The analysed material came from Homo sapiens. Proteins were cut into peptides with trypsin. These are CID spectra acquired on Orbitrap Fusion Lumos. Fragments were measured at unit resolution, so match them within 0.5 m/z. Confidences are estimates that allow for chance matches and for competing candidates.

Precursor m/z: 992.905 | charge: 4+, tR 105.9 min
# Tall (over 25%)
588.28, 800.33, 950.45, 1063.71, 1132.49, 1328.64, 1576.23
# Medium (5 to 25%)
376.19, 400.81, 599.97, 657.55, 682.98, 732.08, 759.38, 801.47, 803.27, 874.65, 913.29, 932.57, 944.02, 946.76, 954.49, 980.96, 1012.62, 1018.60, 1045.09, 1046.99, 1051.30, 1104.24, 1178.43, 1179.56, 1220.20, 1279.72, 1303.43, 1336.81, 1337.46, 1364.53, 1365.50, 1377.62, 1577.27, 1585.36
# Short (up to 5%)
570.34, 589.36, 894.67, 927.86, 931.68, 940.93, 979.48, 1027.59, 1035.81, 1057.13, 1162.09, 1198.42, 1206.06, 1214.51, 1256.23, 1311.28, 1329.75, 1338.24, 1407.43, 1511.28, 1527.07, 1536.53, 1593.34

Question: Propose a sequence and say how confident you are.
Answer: [+229.1629]-DEEEAFLDWS[+79.9663]DDDDDDDDGFDPSTLPDPDK[+229.1629]
Posterior probability: 99%
Also possible: -

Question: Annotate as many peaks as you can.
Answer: 376.19 is y(1) | 400.81 is y(5) 2+ | 570.34 is y(3)-H2O | 588.28 is y(3) | 589.36 is y(3) iso1 | 599.97 is y(9) 2+ | 657.55 is y(10) 2+ | 759.38 is y(12) 2+ | 800.33 is y(5) | 801.47 is y(5) iso1 | 803.27 is b(5) | 913.29 is y(6) | 950.45 is b(6) | 1045.09 is b(15)-H2O 2+ | 1046.99 is y(17) 2+ | 1162.09 is y(19) 2+ | 1178.43 is b(8) | 1179.56 is b(8) iso1 | 1198.42 is y(9) | 1206.06 is b(19)-H3PO4 2+ | 1303.43 is y(21) 2+ | 1328.64 is b(20) 2+ | 1337.46 is b(21)-H3PO4 2+ | 1364.53 is b(9) | 1365.50 is b(9) iso1 | 1576.23 is b(25)-H2O 2+ | 1585.36 is b(25) 2+

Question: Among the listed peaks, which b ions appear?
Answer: b5, b6, b8, b9, b20 and b25.

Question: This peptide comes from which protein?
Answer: Probable ATP-dependent RNA helicase DDX10 (DDX10, Q13206), residues 771 to 800.